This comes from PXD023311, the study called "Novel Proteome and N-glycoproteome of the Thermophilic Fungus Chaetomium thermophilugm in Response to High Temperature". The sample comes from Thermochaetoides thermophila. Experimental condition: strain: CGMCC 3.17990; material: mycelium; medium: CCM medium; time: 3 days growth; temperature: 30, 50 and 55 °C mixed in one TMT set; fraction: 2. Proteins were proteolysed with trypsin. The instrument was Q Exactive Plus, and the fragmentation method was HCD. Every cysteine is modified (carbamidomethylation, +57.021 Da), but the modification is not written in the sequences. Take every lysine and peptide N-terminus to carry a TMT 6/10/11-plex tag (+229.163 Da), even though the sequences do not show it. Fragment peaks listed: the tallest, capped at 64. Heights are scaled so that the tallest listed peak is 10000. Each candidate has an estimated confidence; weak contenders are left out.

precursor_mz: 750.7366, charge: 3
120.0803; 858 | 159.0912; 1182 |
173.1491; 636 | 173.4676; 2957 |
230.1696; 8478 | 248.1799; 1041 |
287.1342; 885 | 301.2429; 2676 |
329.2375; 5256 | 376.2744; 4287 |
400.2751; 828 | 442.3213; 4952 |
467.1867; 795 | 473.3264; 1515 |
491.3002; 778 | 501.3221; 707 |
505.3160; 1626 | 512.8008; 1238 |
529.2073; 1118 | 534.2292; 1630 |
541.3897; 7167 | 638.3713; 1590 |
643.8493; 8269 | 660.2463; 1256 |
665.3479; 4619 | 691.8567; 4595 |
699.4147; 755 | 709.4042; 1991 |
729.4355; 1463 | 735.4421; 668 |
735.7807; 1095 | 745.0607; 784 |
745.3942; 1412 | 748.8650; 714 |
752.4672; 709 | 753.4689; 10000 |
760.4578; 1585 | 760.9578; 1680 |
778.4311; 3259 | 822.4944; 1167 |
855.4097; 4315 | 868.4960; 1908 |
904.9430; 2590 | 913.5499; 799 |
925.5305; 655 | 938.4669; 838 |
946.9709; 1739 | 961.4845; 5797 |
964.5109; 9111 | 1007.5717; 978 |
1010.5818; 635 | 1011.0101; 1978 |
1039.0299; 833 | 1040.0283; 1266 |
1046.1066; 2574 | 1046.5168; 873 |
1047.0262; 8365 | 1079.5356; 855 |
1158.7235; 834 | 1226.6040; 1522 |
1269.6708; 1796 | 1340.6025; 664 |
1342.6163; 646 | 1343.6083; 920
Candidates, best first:
#1 VIVPDDRFDWLCEK: almost certain, 99%
PTMs: only the fixed ones; Precursor error: -1.8 ppm; Explained intensity: 67%; Cleavages seen: 12 of 13; Observed mass: 2249.188 Da; Residues whose order the peaks leave open: P4-D5
Ion assignments:
120.0803; 858 "Imm-F" | 159.0912; 1182 "Imm-W" |
173.1491; 636 "?" | 173.4676; 2957 "?" |
230.1696; 8478 "cleaved tag" | 248.1799; 1041 "?" |
287.1342; 885 "?" | 301.2429; 2676 "a1" |
329.2375; 5256 "b1" | 376.2744; 4287 "y1" |
400.2751; 828 "?" | 442.3213; 4952 "b2" |
467.1867; 795 "?" | 473.3264; 1515 "?" |
491.3002; 778 "?" | 501.3221; 707 "?" |
505.3160; 1626 "y2" | 512.8008; 1238 "b7(2+)" |
529.2073; 1118 "?" | 534.2292; 1630 "int DDRF" |
541.3897; 7167 "b3" | 638.3713; 1590 "?" |
643.8493; 8269 "b9(2+)" | 660.2463; 1256 "?" |
665.3479; 4619 "y3" | 691.8567; 4595 "y8(2+)" |
699.4147; 755 "?" | 709.4042; 1991 "?" |
729.4355; 1463 "?" | 735.4421; 668 "?" |
735.7807; 1095 "?" | 745.0607; 784 "parent-17(3+)" |
745.3942; 1412 "parent-17(3+) isotope" | 748.8650; 714 "?" |
752.4672; 709 "?" | 753.4689; 10000 "b5" |
760.4578; 1585 "?" | 760.9578; 1680 "?" |
778.4311; 3259 "y4" | 822.4944; 1167 "?" |
855.4097; 4315 "y11(2+)" | 868.4960; 1908 "b6" |
904.9430; 2590 "y12(2+)" | 913.5499; 799 "?" |
925.5305; 655 "?" | 938.4669; 838 "?" |
946.9709; 1739 "?" | 961.4845; 5797 "y13(2+)" |
964.5109; 9111 "y5" | 1007.5717; 978 "b7-17" |
1010.5818; 635 "?" | 1011.0101; 1978 "?" |
1039.0299; 833 "?" | 1040.0283; 1266 "?" |
1046.1066; 2574 "?" | 1046.5168; 873 "?" |
1047.0262; 8365 "?" | 1079.5356; 855 "y6" |
1158.7235; 834 "?" | 1226.6040; 1522 "y7" |
1269.6708; 1796 "b9-17" | 1340.6025; 664 "?" |
1342.6163; 646 "?" | 1343.6083; 920 "?"